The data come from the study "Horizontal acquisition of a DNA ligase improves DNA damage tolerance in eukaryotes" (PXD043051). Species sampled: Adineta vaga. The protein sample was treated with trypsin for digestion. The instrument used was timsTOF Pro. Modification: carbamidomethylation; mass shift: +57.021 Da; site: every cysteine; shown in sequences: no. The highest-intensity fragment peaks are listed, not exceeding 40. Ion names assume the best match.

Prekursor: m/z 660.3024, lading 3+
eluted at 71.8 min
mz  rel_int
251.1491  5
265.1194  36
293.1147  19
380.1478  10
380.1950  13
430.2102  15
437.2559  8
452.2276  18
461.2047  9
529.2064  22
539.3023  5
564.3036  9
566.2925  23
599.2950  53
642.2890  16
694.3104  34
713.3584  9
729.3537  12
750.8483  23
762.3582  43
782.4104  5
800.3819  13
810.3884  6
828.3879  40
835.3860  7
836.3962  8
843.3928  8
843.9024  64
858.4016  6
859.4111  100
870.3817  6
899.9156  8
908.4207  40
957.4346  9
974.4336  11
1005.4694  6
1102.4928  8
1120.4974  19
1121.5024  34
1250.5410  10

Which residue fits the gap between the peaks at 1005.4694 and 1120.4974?
Gap of 115.0280 observed, consistent with residue mass 115.0269 for aspartate (D).

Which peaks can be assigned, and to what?
859.4111 -> y6 | 843.9024 -> y13^2 | 599.2950 -> y4 | 762.3582 -> y5 | 908.4207 -> y14^2 | 265.1194 -> a2 | 1121.5024 -> y8 | 694.3104 -> y10^2 | 750.8483 -> y11^2 | 529.2064 -> int(HEFD) | 293.1147 -> b2 | 1120.4974 -> b9 | 452.2276 -> y3 | 430.2102 -> y6^2 | 800.3819 -> y12^2 | 380.1950 -> int(IHE) | 729.3537 -> b6 | 974.4336 -> y7 | 1250.5410 -> y9 | 380.1478 -> b3 | 461.2047 -> b4-18 | 1102.4928 -> b9-18 | 899.9156 -> y14-17^2 | 835.3860 -> y13-17^2 | 1005.4694 -> b8 | 858.4016 -> b7 | 251.1491 -> int(IH)

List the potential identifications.
#1 YESVIHEFDPYFNYR | 99%